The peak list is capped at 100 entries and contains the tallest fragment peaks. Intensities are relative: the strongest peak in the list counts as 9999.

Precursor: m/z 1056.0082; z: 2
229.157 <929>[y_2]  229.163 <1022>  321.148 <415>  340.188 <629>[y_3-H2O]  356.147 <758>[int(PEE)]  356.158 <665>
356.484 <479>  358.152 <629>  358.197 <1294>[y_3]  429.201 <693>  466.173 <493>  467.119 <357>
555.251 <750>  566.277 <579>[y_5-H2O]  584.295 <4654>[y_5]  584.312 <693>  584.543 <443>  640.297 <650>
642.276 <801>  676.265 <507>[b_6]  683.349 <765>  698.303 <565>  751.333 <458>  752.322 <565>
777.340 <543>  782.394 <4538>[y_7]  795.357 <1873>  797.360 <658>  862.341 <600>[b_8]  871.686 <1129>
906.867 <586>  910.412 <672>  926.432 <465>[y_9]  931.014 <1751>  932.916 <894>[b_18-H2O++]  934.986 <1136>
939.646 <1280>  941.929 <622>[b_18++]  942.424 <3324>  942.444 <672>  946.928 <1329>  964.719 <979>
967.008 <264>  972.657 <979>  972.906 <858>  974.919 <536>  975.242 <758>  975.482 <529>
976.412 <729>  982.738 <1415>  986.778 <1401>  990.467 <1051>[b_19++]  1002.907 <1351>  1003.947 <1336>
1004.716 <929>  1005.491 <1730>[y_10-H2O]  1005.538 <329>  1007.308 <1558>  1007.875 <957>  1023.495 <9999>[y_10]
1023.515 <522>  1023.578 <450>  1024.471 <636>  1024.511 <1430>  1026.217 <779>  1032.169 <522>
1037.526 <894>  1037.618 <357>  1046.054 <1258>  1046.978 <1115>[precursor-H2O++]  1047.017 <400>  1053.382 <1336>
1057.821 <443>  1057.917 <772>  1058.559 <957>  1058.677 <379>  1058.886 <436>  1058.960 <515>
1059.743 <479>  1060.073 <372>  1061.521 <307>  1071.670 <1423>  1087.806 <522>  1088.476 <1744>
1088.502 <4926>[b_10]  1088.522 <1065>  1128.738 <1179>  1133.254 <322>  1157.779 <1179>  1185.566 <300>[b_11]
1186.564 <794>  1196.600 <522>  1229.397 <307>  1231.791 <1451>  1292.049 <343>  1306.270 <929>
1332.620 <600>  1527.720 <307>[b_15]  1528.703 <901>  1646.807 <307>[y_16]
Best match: HDPDPNGELLPGSPTPEEPI
Posterior probability: 0.99
Monoisotopic mass: 2109.9855 Da
Precursor error: +7.8 ppm
Matched intensity: 35%
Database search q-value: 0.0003
Order taken from the database: H1-D4, P5-N6, G7-E8, G12-S13, P14-T15, P16-E17

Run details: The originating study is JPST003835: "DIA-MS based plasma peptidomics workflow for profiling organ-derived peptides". Species: Mus musculus. Experimental condition: material: liver; extract: endogenous peptide extract. Digestion protocol: none (no protease). MS/MS acquired on timsTOF HT.